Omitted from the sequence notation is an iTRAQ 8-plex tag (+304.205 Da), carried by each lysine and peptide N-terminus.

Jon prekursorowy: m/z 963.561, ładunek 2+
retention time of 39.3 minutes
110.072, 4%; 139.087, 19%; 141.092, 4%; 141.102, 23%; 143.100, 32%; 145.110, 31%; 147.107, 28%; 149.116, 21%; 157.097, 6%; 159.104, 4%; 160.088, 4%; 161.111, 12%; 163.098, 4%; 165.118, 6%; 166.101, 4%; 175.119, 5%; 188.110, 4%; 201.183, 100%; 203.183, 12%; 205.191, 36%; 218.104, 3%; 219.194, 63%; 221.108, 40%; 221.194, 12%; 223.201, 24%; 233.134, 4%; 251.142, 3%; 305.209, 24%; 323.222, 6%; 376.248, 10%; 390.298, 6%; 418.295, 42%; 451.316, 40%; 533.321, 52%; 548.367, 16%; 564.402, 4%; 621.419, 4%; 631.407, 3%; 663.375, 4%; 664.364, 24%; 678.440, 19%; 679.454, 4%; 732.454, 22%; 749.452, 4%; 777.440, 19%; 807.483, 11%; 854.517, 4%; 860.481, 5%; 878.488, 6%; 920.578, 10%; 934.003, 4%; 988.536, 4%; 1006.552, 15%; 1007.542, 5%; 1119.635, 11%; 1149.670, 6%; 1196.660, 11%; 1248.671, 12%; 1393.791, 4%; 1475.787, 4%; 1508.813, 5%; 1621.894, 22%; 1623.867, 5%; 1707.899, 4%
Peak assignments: 451.32: y(1) | 564.40: y(2) | 621.42: y(3) | 678.44: y(4) | 807.48: y(5) | 920.58: y(6) | 1149.67: y(8) | 1393.79: y(10) | 1508.81: y(11) | 418.30: b(1) | 533.32: b(2) | 664.36: b(3) | 777.44: b(4) | 878.49: b(5) | 1006.55: b(6) | 1119.64: b(7) | 1248.67: b(8) | 1475.79: b(11) | 860.48: b(5)-H2O | 988.54: b(6)-H2O | 390.30: a(1) | 749.45: a(4) | 305.21: intact tag
Peptide matches:
1) LDMLTQLEGGLK [confident]
Modified residues: only the fixed ones
Elemental formula: C71[13C]14H148N20[15N]2O25S
Calculated mass: 1925.1117 Da
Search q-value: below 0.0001
Residues the ladder does not order: none

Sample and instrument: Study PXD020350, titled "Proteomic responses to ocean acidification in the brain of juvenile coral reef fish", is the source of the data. The sample was taken from Acanthochromis polyacanthus. The sample: material: whole brain; time: juvenile, 5 weeks old; extract: protein, tryptic peptides, SCX fractionated; mixed channels: control and elevated CO2 (short-term, long-term, inter-generational) for sensitive and tolerant parental phenotypes. The protease here was trypsin. Run on Q Exactive HF.